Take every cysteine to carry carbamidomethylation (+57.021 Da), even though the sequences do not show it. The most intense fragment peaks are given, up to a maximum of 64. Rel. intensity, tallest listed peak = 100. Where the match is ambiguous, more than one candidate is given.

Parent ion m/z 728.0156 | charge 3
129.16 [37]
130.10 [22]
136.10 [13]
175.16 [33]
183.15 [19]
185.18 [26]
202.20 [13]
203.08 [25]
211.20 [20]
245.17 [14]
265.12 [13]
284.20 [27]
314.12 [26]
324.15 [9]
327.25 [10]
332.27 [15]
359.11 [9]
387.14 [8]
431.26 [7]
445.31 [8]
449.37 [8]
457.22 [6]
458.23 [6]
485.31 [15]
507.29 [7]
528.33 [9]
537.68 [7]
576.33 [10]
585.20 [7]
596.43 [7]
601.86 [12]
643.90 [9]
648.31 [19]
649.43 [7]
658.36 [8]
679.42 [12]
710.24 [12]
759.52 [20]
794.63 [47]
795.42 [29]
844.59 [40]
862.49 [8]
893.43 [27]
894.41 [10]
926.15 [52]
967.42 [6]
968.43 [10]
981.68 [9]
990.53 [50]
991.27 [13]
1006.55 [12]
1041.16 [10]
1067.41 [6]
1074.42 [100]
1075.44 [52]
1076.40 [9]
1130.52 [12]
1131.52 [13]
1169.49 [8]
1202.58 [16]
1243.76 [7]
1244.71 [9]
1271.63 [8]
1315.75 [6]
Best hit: TTEYVASDLKPDVDYYFR
Posterior probability: 99%
Elemental formula: C100H144N22O33; Precursor error: -0.8 ppm; Backbone bonds with an ion: 14 of 17; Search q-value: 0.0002; Protein: Titin isoform X1 (ttn.1, A0AC58GHJ4); Location: 21567-21584; Taxon: Danio rerio; Precursor neutral mass: 2181.025 Da
Annotation: 175.16 -> y1, 485.31 -> y3, 648.31 -> y4, 862.49 -> y6, 1074.42 -> y8, 537.68 -> y8^2+, 1202.58 -> y9, 601.86 -> y9^2+, 1315.75 -> y10, 658.36 -> y10^2+, 759.52 -> y12^2+, 794.63 -> y13^2+, 844.59 -> y14^2+, 926.15 -> y15^2+, 990.53 -> y16^2+, 1041.16 -> y17^2+, 203.08 -> b2, 332.27 -> b3, 710.24 -> b13^2+, 981.68 -> y16-H2O^2+, 185.18 -> b2-H2O, 314.12 -> b3-H2O, 576.33 -> b5-H2O, 136.10 -> imm. Y, 1075.44 -> y8 iso1

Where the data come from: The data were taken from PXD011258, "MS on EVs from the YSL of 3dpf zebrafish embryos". Source organism: Danio rerio. Conditions of this sample: material: extracellular vesicles. Cleavage enzyme: trypsin. Instrument and fragmentation method: LTQ Orbitrap, HCD. Fragment masses are of low resolution, good to about 0.5 m/z.